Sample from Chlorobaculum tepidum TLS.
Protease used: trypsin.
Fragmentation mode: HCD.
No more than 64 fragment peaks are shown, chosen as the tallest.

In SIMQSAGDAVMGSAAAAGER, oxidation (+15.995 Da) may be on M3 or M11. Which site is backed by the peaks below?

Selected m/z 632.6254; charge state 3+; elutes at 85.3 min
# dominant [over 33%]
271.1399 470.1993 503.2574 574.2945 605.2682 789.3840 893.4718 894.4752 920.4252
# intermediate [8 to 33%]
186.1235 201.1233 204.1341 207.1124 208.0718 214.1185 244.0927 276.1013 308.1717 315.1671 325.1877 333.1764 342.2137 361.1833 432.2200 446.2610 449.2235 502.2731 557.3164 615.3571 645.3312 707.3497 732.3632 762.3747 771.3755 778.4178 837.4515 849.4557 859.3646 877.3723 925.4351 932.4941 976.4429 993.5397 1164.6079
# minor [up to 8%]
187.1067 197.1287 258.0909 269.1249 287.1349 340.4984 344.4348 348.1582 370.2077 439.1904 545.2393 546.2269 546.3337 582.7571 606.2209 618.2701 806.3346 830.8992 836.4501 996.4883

Site assignment: M3 (SIM(+15.99)QSAGDAVMGSAAAAGER). The ions b9 at 877.3723, y10 at 920.4252 and b10 at 976.4429 fit M3 and not M11.

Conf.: 99%
Fragment ions:
201.1233  b2
214.1185  int. AAA
244.0927  int. AGD
258.0909  int. MGS-H2O
276.1013  int. MGS
287.1349  y2-NH3
348.1582  b3
361.1833  y3
432.2200  y4
503.2574  y5
545.2393  b5-H2O
546.2269  b5-NH3
574.2945  y6
645.3312  y7
732.3632  y8
771.3755  y9-H2O
789.3840  y9
806.3346  b8
859.3646  b9-H2O
877.3723  b9
920.4252  y10
976.4429  b10
Further peaks fit a co-eluting peptide: VGNVGGAYVLEGK (2+), giving y2 204.1341, b3 271.1399, y3 333.1764, b4 370.2077, y4 446.2610, y8 836.4501, y9 893.4718